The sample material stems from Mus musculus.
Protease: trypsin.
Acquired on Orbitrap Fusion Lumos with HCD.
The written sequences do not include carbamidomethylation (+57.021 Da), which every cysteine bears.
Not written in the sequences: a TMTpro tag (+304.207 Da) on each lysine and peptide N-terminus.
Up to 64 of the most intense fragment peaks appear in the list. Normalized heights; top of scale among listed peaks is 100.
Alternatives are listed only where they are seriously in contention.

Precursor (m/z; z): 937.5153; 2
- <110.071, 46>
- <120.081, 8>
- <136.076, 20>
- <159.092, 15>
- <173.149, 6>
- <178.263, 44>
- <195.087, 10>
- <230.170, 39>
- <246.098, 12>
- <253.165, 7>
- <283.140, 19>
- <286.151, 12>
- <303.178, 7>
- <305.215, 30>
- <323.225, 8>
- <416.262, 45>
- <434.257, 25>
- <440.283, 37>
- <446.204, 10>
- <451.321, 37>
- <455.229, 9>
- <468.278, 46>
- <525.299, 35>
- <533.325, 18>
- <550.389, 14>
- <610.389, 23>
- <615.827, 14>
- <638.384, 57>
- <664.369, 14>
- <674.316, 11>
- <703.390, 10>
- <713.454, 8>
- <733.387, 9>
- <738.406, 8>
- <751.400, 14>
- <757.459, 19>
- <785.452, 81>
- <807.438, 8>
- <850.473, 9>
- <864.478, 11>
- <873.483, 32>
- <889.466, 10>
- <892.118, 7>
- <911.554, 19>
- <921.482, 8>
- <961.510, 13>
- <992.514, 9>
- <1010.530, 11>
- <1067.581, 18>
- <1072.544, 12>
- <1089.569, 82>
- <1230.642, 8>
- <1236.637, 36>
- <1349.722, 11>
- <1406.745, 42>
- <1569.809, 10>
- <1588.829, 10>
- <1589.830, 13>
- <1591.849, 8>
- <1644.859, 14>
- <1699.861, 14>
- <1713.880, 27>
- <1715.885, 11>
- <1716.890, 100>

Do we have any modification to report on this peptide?
None.

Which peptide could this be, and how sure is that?
YGLFPANYVELRQ - secure, 99%

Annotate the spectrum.
120.081 is imm(F), 136.076 is imm(Y), 283.140 is internal-PAN, 286.151 is y(2)-NH3, 303.178 is y(2), 305.215 is whole tag, 416.262 is y(3), 440.283 is a(1), 446.204 is internal-PANY, 468.278 is b(1), 525.299 is b(2), 610.389 is a(3), 638.384 is b(3), 674.316 is internal-PANYVE, 757.459 is a(4), 785.452 is b(4), 807.438 is y(6), 864.478 is b(12)++, 921.482 is y(7), 992.514 is y(8), 1067.581 is b(7), 1072.544 is y(9)-NH3, 1089.569 is y(9), 1230.642 is b(8), 1236.637 is y(10), 1349.722 is y(11), 1406.745 is y(12)

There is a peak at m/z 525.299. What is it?
The annotation at m/z 525.299 is b(2), which stands for the first 2 residues (YG), charge 1+.

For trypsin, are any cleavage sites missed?
1, located after R12.

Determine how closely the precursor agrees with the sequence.
Expected m/z 937.5102; deviation +5.4 ppm.

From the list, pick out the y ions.
y2, y3, y6, y7, y8, y9, y10, y11 and y12.